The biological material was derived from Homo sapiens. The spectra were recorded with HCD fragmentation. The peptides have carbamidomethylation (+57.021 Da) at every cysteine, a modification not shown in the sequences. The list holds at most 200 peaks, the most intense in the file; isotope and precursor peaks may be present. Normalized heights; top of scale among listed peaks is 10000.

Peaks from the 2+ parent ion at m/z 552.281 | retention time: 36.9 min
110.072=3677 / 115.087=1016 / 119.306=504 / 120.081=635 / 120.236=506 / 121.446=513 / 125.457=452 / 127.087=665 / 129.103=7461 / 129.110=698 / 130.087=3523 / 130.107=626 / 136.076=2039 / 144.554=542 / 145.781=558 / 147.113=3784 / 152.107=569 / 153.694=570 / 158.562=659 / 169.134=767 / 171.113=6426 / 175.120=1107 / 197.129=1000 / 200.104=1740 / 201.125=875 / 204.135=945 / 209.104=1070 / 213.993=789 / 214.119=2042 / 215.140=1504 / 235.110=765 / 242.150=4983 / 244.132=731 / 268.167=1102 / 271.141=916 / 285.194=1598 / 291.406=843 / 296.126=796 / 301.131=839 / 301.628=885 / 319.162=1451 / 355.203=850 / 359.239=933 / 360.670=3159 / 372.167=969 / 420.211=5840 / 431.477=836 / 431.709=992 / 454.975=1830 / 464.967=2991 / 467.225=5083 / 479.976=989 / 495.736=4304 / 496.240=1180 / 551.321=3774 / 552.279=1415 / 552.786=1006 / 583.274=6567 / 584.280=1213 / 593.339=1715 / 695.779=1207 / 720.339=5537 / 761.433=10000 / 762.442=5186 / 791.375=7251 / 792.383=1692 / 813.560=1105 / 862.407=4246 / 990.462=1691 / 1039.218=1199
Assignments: 147.113 [y1 +K]; 319.162 [y3 +GD]; 420.211 [y4 +T]; 583.274 [y5 +Y]; 720.339 [y6 +H]; 360.670 [y6^2]; 791.375 [y7 +A]; 862.407 [y8 +A]; 431.709 [y8^2]; 467.225 [y9^2 +A]; 990.462 [y10 +G]; 495.736 [y10^2]; 171.113 [b2 +LG]; 242.150 [b3 +A]; 129.103 [y1-H2O]; 130.087 [y1-NH3]; 244.132 [y2-H2O]; 552.279 [precursor^2]; 200.104 [internal-GAA]; 209.104 [internal-AH]; 214.119 [internal-AAA]; 271.141 [internal-GAAA]; 301.131 [internal-HY]; 372.167 [internal-AHY]; 110.072 [imm. H]; 136.076 [imm. Y]; 130.107 [y1-H2O isotope]; 496.240 [y10^2 isotope]; 552.786 [precursor^2 isotope]; 584.280 [y5 isotope]; 792.383 [y7 isotope]
Assignment: LGAAAHYTGDK (prob. 0.99)
PTMs: none; Molecular formula: C48H74N14O16; Theoretical neutral mass: 1102.5407 Da; Intensity explained: 64%; Precursor neutral mass: 1102.547 Da